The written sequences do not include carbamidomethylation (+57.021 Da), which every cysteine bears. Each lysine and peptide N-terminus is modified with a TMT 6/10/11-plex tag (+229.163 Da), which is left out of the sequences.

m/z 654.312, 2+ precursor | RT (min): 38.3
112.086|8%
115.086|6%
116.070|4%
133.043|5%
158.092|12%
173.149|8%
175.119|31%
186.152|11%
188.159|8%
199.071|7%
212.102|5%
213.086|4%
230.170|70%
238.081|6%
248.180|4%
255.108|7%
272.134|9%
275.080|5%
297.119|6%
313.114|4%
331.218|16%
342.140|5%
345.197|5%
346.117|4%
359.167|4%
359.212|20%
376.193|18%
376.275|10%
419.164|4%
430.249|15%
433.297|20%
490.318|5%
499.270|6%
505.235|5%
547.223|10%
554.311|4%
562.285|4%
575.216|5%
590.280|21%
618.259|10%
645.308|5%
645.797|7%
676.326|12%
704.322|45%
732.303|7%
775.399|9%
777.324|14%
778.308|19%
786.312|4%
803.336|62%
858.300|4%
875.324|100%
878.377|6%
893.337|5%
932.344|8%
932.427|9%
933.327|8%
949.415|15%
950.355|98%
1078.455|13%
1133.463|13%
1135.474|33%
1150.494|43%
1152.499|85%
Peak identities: 112.086 is imm. R-NH3, 133.043 is imm. C(cam), 158.092 is y1-NH3, 175.119 is y1, 230.170 is tag ion, 272.134 is y2-NH3, 331.218 is a1, 346.117 is int ACN, 359.167 is y3-NH3, 359.212 is b1, 376.193 is y3, 430.249 is b2, 505.235 is y4, 562.285 is a3, 590.280 is b3, 645.308 is precursor-H2O^2, 645.797 is precursor-NH3^2, 676.326 is a4, 704.322 is b4, 878.377 is y7, 932.427 is b6, 949.415 is y8
ID: EACNVESNR
P(correct): 99%
Modified residues: only the fixed ones | Molecular formula: C48[13C]4H87N16[15N]O20S | Monoisotopic mass: 1306.6139 Da | Matched intensity: 33% | Bonds covered: 7 of 8 | Source protein: Protein diaphanous homolog 3 (DIAPH3, Q9NSV4) | Taxon: Homo sapiens | Observed mass: 1306.609 Da

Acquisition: This one is from Homo sapiens. Sample conditions: strain: KKU-055; material: biliary tract cancer cells; extract: whole proteome. enzyme=trypsin. Spectrometer: Q Exactive.